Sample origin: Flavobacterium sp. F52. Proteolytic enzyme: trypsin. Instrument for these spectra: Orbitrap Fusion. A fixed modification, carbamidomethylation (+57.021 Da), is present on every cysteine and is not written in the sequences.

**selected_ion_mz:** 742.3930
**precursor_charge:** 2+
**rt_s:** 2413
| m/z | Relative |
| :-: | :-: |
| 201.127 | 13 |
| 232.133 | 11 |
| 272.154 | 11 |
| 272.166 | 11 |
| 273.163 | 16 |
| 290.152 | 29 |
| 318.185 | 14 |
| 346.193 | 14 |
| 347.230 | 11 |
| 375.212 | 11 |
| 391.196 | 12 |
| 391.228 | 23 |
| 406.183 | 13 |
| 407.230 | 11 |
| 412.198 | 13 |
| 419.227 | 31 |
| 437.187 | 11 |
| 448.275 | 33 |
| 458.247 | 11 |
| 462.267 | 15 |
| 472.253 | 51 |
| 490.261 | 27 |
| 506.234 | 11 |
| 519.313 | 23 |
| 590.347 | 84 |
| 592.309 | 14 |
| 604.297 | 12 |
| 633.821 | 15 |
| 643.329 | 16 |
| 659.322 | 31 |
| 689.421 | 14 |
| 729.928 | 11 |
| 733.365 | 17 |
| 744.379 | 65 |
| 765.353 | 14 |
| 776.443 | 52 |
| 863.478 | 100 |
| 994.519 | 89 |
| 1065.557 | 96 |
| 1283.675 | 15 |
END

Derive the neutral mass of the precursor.
1482.771 Da [(m/z − 1.00728) × 2].

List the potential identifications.
TVAFAMTSVAGTLSK
How sure: confident
Also possible: none in contention

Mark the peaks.
y9 at 863.478, y11 at 1065.557, y10 at 994.519, b5-H2O at 472.253, y4 at 448.275, b4 at 419.227, b5 at 490.261, a5 at 462.267, y13-NH3^2+ at 633.821, y13 at 1283.675, b2 at 201.127, b3 at 272.166, y3 at 347.230